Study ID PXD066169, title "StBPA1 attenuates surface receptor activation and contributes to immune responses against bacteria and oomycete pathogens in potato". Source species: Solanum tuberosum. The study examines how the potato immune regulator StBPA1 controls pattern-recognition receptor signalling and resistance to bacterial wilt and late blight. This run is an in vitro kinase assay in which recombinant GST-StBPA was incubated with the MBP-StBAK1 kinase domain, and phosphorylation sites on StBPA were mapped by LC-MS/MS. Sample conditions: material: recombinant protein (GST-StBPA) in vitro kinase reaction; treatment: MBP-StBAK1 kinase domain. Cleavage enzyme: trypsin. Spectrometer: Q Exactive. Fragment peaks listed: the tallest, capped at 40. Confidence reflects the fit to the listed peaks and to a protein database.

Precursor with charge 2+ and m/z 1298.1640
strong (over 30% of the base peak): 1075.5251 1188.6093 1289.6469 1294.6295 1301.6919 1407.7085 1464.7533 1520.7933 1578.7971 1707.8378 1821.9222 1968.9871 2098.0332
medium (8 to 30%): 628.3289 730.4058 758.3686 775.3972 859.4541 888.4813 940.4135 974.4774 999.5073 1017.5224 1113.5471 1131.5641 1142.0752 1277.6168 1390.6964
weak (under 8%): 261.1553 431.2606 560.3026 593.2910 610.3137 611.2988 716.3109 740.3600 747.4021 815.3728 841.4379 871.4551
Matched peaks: 261.1553 is y2 | 431.2606 is y4 | 560.3026 is y5 | 730.4058 is y7 | 859.4541 is y8 | 974.4774 is y9 | 1075.5251 is y10 | 1188.6093 is y11 | 1301.6919 is y12 | 1464.7533 is y13 | 1578.7971 is y14 | 1707.8378 is y15 | 628.3289 is b5 | 775.3972 is b6 | 888.4813 is b7 | 1017.5224 is b8 | 1131.5641 is b9 | 1294.6295 is b10 | 1407.7085 is b11 | 1520.7933 is b12 | 841.4379 is y8-H2O | 610.3137 is b5-H2O | 611.2988 is b5-NH3 | 758.3686 is b6-NH3 | 871.4551 is b7-NH3 | 999.5073 is b8-H2O | 1113.5471 is b9-H2O | 1390.6964 is b11-NH3 | 747.4021 is a6 | 1289.6469 is precursor-NH3^2
ID: ELAK(cam)EFLENYLLTDEGLEAVNK [55%] or (cam)-ELAKEFLENYLLTDEGLEAVNK [5%] or ELAKE(cam)FLENYLLTDEGLEAVNK [5%] or E(cam)LAKEFLENYLLTDEGLEAVNK [5%] or none of these [30%]
The site of the modification is ambiguous.